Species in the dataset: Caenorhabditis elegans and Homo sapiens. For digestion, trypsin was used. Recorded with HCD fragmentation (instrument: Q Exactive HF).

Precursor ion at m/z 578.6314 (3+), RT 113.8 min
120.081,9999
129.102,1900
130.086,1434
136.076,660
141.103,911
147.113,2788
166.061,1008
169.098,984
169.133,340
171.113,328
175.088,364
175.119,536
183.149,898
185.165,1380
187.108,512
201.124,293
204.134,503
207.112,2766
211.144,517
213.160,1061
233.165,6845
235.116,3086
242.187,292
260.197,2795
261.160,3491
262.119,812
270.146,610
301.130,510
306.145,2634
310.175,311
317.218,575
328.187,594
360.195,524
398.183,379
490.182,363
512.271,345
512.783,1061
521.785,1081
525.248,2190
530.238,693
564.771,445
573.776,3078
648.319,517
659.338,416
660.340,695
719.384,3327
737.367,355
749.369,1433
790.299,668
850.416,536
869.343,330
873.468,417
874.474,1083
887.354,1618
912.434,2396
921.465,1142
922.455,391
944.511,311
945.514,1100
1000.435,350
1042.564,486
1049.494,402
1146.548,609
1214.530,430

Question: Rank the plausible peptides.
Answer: FLVLDPHYTGSEDIK
Confidence: 0.99

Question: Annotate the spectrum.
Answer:
y1 147.113
y2 260.197
y6 648.319
y7 749.369
y8 912.434
y9 1049.494
y9++ 525.248
y10 1146.548
y10++ 573.776
y13++ 737.367
b2 261.160
y1-H2O 129.102
y1-NH3 130.086
y2-H2O 242.187
y10-H2O++ 564.771
a2 233.165
internal-LV-CO 185.165
internal-LV 213.160
internal-HY 301.130
internal-VLD 328.187
internal-PHY 398.183
Imm-F 120.081
Imm-Y 136.076

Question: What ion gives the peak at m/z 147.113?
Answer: m/z 147.113: y1, the last residue (K), charge 1+.

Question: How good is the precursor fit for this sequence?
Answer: From the calculated m/z, 578.6297, an error of +3.0 ppm follows.

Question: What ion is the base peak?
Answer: The ion Imm-F accounts for m/z 120.081: the immonium ion of phenylalanine.